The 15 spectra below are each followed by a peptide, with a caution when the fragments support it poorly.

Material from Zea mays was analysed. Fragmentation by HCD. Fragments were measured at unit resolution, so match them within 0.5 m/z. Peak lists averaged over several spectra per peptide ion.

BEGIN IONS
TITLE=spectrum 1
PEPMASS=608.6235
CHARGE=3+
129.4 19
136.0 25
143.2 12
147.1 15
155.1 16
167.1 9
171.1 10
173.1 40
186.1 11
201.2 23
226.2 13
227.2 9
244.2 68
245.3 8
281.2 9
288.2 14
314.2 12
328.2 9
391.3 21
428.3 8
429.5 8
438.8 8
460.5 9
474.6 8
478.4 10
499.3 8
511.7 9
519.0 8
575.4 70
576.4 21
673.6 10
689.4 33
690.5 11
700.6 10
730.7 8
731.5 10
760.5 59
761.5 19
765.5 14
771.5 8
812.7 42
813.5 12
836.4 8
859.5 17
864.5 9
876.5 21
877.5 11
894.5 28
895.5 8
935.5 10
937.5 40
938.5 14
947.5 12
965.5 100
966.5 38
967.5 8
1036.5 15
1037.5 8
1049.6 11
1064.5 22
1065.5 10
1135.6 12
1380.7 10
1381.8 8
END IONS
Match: AEYDRDGSAVANPSFPK - confident
Fragment annotation: 147.1 (y(1)), 244.2 (y(2)), 391.3 (y(3)), 478.4 (y(4)), 575.4 (y(5)), 689.4 (y(6)), 760.5 (y(7)), 859.5 (y(8)), 673.6 (y(13)^2), 812.7 (y(15)^2), 201.2 (b(2)), 894.5 (b(8)), 965.5 (b(9)), 1064.5 (b(10)), 1135.6 (b(11)), 226.2 (y(2)-H2O), 438.8 (b(8)-H2O^2), 947.5 (b(9)-H2O), 173.1 (a(2)), 136.0 (Imm-Y), 576.4 (y(5) 13C), 690.5 (y(6) 13C), 761.5 (y(7) 13C), 895.5 (b(8) 13C), 966.5 (b(9) 13C), 1065.5 (b(10) 13C)

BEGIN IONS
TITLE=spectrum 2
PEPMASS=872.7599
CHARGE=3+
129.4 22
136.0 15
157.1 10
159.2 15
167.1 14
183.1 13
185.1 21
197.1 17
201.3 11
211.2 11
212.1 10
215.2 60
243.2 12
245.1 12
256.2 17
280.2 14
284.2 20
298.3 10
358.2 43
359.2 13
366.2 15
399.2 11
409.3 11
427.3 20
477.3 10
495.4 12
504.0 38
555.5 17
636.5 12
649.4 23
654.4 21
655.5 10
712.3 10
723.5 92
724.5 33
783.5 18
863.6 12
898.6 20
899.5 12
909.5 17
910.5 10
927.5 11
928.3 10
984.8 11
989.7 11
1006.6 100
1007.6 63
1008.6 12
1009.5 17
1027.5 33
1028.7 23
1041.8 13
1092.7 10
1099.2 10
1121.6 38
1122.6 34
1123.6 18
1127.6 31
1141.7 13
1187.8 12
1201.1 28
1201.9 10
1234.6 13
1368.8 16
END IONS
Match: ELPSIEQVEDELIDPWPMHPNK - probable
Fragment annotation: 358.2 (y(3)), 495.4 (y(4)), 723.5 (y(6)), 909.5 (y(7)), 1006.6 (y(8)), 504.0 (y(8)^2), 1121.6 (y(9)), 1234.6 (y(10)), 1187.8 (y(20)^2), 243.2 (b(2)), 427.3 (b(4)), 477.3 (y(4)-H2O), 409.3 (b(4)-H2O), 215.2 (a(2)), 399.2 (a(4) or b(7)^2), 159.2 (Imm-W), 359.2 (y(3) 13C), 724.5 (y(6) 13C), 1007.6 (y(8) 13C), 1122.6 (y(9) 13C)

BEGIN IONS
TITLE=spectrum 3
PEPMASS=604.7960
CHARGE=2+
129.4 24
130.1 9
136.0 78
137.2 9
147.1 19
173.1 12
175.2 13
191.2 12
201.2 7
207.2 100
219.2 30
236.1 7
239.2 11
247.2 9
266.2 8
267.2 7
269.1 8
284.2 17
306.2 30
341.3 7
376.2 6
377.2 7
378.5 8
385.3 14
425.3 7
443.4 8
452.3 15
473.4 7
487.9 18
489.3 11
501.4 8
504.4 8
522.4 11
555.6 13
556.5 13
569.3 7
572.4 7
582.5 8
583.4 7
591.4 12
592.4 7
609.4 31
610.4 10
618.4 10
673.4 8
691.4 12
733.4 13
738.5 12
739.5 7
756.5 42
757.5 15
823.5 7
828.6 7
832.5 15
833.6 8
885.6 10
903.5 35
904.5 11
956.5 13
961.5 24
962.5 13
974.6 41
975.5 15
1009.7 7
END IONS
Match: AYAFFSHTHK - confident
Fragment annotation: 147.1 (y(1)), 284.2 (y(2)), 385.3 (y(3)), 522.4 (y(4)), 609.4 (y(5)), 756.5 (y(6)), 903.5 (y(7)), 452.3 (y(7)^2), 974.6 (y(8)), 487.9 (y(8)^2), 569.3 (y(9)^2), 306.2 (b(3)), 130.1 (y(1)-NH3), 266.2 (y(2)-H2O), 504.4 (y(4)-H2O), 591.4 (y(5)-H2O), 738.5 (y(6)-H2O), 443.4 (y(7)-H2O^2), 956.5 (y(8)-H2O), 207.2 (a(2)), 425.3 (a(4)), 572.4 (a(5)), 136.0 (Imm-Y), 610.4 (y(5) 13C), 757.5 (y(6) 13C), 904.5 (y(7) 13C), 975.5 (y(8) 13C)

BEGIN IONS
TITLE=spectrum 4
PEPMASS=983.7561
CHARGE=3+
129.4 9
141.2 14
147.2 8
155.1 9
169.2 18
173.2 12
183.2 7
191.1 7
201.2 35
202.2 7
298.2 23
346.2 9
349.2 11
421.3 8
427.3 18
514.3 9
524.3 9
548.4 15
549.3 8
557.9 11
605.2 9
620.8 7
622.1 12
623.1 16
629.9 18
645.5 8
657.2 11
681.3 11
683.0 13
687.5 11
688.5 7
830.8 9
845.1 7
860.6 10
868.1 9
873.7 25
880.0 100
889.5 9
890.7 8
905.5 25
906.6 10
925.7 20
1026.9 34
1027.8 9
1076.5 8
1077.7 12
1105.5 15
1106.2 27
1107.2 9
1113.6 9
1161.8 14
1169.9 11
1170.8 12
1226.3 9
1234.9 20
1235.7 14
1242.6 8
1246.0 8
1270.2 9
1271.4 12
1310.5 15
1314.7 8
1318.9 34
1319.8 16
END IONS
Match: EALPAEEGTSDMSTSEAESHN[Deamidated]NIGAASDK - possible; else EALPAEEGTSDMSTSEAESHNN[Deamidated]IGAASDK - possible
Too few site-determining ions to place the modification firmly.
Fragment annotation for the first candidate: 147.2 (y(1)), 349.2 (y(3)), 548.4 (y(6)), 514.3 (y(10)^2), 557.9 (y(11)^2), 1314.7 (y(13)), 925.7 (y(18)^2), 1026.9 (y(20)^2), 1105.5 (y(22)^2), 1169.9 (y(23)^2), 1234.9 (y(24)^2), 1270.2 (y(25)^2), 1318.9 (y(26)^2), 201.2 (b(2)), 183.2 (b(2)-H2O), 845.1 (b(17)-H2O^2), 173.2 (a(2))

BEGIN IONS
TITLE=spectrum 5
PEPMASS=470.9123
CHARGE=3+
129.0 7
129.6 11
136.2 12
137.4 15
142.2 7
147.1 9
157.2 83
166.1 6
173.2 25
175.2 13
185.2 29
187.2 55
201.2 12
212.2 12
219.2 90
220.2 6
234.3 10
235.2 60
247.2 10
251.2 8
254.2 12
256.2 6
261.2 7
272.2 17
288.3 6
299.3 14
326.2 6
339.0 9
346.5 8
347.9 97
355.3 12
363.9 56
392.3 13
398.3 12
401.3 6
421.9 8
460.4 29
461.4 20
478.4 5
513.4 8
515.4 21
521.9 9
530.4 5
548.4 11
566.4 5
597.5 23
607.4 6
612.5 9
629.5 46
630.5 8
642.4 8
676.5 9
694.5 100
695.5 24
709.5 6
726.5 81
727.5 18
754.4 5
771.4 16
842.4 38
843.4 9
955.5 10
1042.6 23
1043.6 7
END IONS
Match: AIALSLAEEDHNK - confident
Fragment annotation: 147.1 (y(1)), 261.2 (y(2)), 398.3 (y(3)), 513.4 (y(4)), 642.4 (y(5)), 771.4 (y(6)), 842.4 (y(7)), 421.9 (y(7)^2), 955.5 (y(8)), 478.4 (y(8)^2), 1042.6 (y(9)), 521.9 (y(9)^2), 185.2 (b(2)), 256.2 (b(3)), 754.4 (y(6)-NH3), 157.2 (a(2)), 843.4 (y(7) 13C), 1043.6 (y(9) 13C)

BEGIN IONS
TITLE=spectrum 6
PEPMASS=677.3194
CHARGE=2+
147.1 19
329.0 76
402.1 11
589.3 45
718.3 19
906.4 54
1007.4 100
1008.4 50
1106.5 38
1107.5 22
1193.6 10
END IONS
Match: C[Carbamidomethyl]SVTTSEGIGNTK - confident
Fragment annotation: 147.1 (y(1)), 589.3 (y(6)), 718.3 (y(7)), 906.4 (y(9)), 1007.4 (y(10)), 1106.5 (y(11)), 1193.6 (y(12)), 402.1 (y(4)-NH3), 329.0 (b(3)-H2O), 1008.4 (y(10) 13C), 1107.5 (y(11) 13C)

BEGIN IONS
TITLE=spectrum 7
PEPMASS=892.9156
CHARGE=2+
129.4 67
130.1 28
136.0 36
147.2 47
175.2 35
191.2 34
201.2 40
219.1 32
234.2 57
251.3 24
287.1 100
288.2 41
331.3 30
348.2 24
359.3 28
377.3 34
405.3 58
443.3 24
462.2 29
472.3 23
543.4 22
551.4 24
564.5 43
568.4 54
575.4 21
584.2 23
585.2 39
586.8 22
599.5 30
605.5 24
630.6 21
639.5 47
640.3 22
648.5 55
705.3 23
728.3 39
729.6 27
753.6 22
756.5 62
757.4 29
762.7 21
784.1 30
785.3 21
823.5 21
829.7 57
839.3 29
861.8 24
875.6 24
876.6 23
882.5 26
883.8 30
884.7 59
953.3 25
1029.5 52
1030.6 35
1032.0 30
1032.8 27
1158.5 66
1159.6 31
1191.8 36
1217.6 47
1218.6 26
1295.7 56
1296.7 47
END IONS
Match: AFGTLHEFENAYGNSK - confident
Fragment annotation: 147.2 (y(1)), 234.2 (y(2)), 348.2 (y(3)), 405.3 (y(4)), 568.4 (y(5)), 639.5 (y(6)), 753.6 (y(7)), 882.5 (y(8)), 1029.5 (y(9)), 1158.5 (y(10)), 1295.7 (y(11)), 648.5 (y(11)^2), 784.1 (y(14)^2), 219.1 (b(2)), 377.3 (b(4)), 756.5 (b(7)), 1217.6 (b(11)), 331.3 (y(3)-NH3), 551.4 (y(5)-NH3), 201.2 (b(2)-H2O), 359.3 (b(4)-H2O), 472.3 (b(5)-H2O), 191.2 (a(2)), 599.5 (a(6)), 883.8 (p-H2O^2), 136.0 (Imm-Y), 640.3 (y(6) 13C), 757.4 (b(7) 13C), 1030.6 (y(9) 13C), 1159.6 (y(10) 13C), 1218.6 (b(11) 13C), 1296.7 (y(11) 13C)

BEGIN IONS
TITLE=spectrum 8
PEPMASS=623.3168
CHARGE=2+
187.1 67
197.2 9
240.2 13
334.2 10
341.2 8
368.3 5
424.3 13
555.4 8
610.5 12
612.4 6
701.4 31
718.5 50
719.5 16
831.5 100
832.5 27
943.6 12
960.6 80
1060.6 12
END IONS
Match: ADVELQAWWK - probable
Fragment annotation: 718.5 (y(5)), 831.5 (y(6)), 960.6 (y(7)), 187.1 (b(2)), 701.4 (y(5)-NH3), 943.6 (y(7)-NH3), 719.5 (y(5) 13C), 832.5 (y(6) 13C)

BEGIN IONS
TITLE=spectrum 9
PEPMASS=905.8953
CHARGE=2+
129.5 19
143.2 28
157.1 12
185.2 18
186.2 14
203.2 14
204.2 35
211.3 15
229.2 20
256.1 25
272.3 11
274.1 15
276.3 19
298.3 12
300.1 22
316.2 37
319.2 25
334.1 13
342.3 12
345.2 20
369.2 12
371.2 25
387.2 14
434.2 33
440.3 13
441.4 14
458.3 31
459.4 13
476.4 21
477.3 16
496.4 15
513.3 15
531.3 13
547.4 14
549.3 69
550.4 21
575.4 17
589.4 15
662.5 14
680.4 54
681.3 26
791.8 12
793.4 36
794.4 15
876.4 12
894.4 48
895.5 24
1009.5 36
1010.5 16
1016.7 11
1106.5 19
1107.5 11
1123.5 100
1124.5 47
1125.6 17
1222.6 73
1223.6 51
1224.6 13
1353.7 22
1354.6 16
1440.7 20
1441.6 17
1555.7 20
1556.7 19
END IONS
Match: AAIDSMVNDTLMDDDGK - confident
Fragment annotation: 204.2 (y(2)), 319.2 (y(3)), 434.2 (y(4)), 549.3 (y(5)), 680.4 (y(6)), 793.4 (y(7)), 894.4 (y(8)), 1009.5 (y(9)), 1123.5 (y(10)), 1222.6 (y(11)), 1353.7 (y(12)), 1440.7 (y(13)), 1555.7 (y(14)), 143.2 (b(2)), 256.1 (b(3)), 371.2 (b(4)), 458.3 (b(5)), 589.4 (b(6)), 531.3 (y(5)-H2O), 876.4 (y(8)-H2O), 1106.5 (y(10)-NH3), 440.3 (b(5)-H2O), 459.4 (b(5) 13C), 550.4 (y(5) 13C), 681.3 (y(6) 13C), 794.4 (y(7) 13C), 895.5 (y(8) 13C), 1010.5 (y(9) 13C), 1107.5 (y(10)-NH3 13C), 1124.5 (y(10) 13C), 1223.6 (y(11) 13C), 1354.6 (y(12) 13C), 1441.6 (y(13) 13C), 1556.7 (y(14) 13C)

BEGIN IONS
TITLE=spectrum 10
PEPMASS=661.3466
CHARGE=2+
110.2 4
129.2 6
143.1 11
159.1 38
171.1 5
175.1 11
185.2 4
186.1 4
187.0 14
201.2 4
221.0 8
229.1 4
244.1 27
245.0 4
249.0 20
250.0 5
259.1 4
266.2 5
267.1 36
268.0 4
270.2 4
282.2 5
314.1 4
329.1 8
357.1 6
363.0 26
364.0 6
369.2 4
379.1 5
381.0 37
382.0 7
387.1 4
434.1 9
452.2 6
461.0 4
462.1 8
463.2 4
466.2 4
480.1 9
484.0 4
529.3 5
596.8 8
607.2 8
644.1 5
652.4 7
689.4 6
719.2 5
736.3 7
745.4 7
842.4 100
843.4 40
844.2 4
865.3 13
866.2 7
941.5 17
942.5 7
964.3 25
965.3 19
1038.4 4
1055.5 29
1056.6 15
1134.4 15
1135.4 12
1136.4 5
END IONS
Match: EHNVPSEVALAR - confident
Fragment annotation: 175.1 (y(1)), 529.3 (y(5)), 745.4 (y(7)), 842.4 (y(8)), 941.5 (y(9)), 1055.5 (y(10)), 596.8 (y(11)^2), 267.1 (b(2)), 381.0 (b(3)), 480.1 (b(4)), 229.1 (y(2)-NH3), 1038.4 (y(10)-NH3), 249.0 (b(2)-H2O), 363.0 (b(3)-H2O), 462.1 (b(4)-H2O), 452.2 (a(4)), 652.4 (p-H2O^2), 382.0 (b(3) 13C), 843.4 (y(8) 13C), 942.5 (y(9) 13C), 1056.6 (y(10) 13C)

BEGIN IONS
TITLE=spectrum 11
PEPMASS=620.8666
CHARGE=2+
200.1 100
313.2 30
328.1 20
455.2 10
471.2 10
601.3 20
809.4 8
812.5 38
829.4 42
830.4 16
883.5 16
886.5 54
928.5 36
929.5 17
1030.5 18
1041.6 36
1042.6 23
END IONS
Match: AQLVDILNNLK - probable
Fragment annotation: 601.3 (y(5)), 829.4 (y(7)), 928.5 (y(8)), 1041.6 (y(9)), 200.1 (b(2)), 313.2 (b(3)), 471.2 (y(4)-NH3), 812.5 (y(7)-NH3), 830.4 (y(7) 13C), 929.5 (y(8) 13C), 1042.6 (y(9) 13C)

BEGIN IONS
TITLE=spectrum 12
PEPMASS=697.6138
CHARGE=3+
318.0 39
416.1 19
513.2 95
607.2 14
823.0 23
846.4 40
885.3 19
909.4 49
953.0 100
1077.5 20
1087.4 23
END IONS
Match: ADSDAEDGKDSDDEKHDEL - probable
Fragment annotation: 513.2 (y(4)), 885.3 (y(7)), 1087.4 (y(9)), 909.4 (y(16)^2), 953.0 (y(17)^2)

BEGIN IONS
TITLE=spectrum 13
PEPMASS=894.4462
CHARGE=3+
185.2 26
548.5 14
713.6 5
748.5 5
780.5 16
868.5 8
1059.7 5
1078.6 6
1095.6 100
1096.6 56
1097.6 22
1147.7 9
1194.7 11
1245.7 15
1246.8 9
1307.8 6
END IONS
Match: ALLALEEAGVDYELVPMSPQAGDHR - probable
Fragment annotation: 780.5 (y(7)), 1095.6 (y(10)), 548.5 (y(10)^2), 1194.7 (y(11)), 1307.8 (y(12)), 185.2 (b(2)), 868.5 (b(9)), 1245.7 (b(12)), 1078.6 (y(10)-NH3), 1096.6 (y(10) 13C), 1246.8 (b(12) 13C)

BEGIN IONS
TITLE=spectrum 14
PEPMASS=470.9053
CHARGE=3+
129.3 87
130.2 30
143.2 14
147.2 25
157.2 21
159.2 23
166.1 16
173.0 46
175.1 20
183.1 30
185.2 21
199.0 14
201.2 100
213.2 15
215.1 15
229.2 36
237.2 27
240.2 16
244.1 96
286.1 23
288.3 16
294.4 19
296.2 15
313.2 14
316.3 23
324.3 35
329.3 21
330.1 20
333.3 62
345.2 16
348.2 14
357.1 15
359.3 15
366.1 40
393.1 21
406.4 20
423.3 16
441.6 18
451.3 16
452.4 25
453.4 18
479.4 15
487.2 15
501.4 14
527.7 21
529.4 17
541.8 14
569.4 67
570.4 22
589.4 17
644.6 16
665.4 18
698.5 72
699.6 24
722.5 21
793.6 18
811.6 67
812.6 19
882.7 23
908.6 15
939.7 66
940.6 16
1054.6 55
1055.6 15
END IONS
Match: AGDLDGALEVHWK - confident
Fragment annotation: 147.2 (y(1)), 333.3 (y(2)), 569.4 (y(4)), 698.5 (y(5)), 811.6 (y(6)), 406.4 (y(6)^2), 882.7 (y(7)), 939.7 (y(8)), 1054.6 (y(9)), 244.1 (b(3)), 529.4 (b(6)), 316.3 (y(2)-NH3), 793.6 (y(6)-H2O), 329.3 (a(4)), 129.3 (b(2) or y(1)-H2O), 159.2 (Imm-W), 570.4 (y(4) 13C), 699.6 (y(5) 13C), 812.6 (y(6) 13C), 940.6 (y(8) 13C), 1055.6 (y(9) 13C)

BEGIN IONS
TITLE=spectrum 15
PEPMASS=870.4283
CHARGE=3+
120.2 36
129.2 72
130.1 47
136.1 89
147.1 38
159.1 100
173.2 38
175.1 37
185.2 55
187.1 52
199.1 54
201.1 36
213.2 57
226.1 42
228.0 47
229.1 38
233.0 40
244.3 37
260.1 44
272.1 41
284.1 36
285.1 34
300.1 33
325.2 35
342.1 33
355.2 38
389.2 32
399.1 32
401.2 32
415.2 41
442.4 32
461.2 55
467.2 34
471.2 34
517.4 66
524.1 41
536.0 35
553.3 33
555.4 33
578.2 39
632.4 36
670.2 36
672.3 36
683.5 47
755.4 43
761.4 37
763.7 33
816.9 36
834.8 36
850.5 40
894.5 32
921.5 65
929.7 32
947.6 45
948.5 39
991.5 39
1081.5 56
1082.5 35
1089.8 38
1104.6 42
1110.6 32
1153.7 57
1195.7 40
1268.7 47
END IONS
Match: AVLDHSVQAC[Carbamidomethyl]IFTGYWEDVGTIK - confident
Fragment annotation: 147.1 (y(1)), 260.1 (y(2)), 517.4 (y(5)), 632.4 (y(6)), 761.4 (y(7)), 947.6 (y(8)), 1110.6 (y(9)), 1268.7 (y(11)), 284.1 (b(3)), 399.1 (b(4)), 850.5 (b(8)), 921.5 (b(9)), 1081.5 (b(10)), 129.2 (y(1)-H2O), 120.2 (Imm-F), 136.1 (Imm-Y), 159.1 (Imm-W), 1082.5 (b(10) 13C)